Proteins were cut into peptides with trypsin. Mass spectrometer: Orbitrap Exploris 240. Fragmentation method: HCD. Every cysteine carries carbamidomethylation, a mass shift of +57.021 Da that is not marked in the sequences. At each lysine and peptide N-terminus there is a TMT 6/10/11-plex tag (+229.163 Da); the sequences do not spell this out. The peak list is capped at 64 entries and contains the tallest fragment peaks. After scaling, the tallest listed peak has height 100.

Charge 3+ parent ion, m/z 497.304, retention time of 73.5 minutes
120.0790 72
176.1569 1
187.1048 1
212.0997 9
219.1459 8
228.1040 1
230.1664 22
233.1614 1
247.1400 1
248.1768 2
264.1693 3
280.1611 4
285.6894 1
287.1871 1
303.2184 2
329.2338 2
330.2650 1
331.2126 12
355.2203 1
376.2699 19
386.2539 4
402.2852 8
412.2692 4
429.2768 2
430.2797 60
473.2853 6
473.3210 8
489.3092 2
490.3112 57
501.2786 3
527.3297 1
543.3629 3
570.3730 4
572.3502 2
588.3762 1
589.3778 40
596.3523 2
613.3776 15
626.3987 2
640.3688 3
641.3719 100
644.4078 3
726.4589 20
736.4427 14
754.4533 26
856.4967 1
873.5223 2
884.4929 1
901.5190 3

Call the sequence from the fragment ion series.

With a charge of 3+, the precursor at m/z 497.304 amounts to 1488.890 Da as a neutral molecule.

The y ladder begins at 19.018 (water plus a proton) and is read from the C-terminus:
y1 376.2699: +357.2521 = K(+229.16)
y2 490.3112: +114.0413 = N
y3 589.3778: +99.0666 = V
y4 736.4427: +147.0649 = F
Subtract the last y ion from the whole peptide (MH+): 753.45 = a stretch of undetermined residues

b ions: N-terminus first, starting mass one proton (1.007):
b1 331.2126: +330.2053 = T with the terminal +229.16
b2 430.2797: +99.0671 = V
b3 527.3297: +97.0500 = P
b4 641.3719: +114.0422 = N
b5 754.4533: +113.0814 = L/I
b6 901.5190: +147.0657 = F
How far from the last b ion to MH+ minus water? 570.37 = a stretch of undetermined residues

Answer: the peptide is TVPNIFVNK, with calculated mass 1488.907 Da. The steps do not tell L from I, so the letters chosen there are not shown by the ladders.

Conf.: 99%
Assignments: Imm-F = 120.0790, int PN = 212.0997, int FV-CO = 219.1459, cleaved tag = 230.1664, int FV = 247.1400, a1 = 303.2184, b1 = 331.2126, y1 = 376.2699, a2 = 402.2852, b2-H2O = 412.2692, b2 = 430.2797, y2-NH3 = 473.2853, y2 = 490.3112, b3 = 527.3297, y3-NH3 = 572.3502, y3 = 589.3778, a4 = 613.3776, b4 = 641.3719, a5 = 726.4589, y4 = 736.4427, b5 = 754.4533, a6 = 873.5223, b6-NH3 = 884.4929, b6 = 901.5190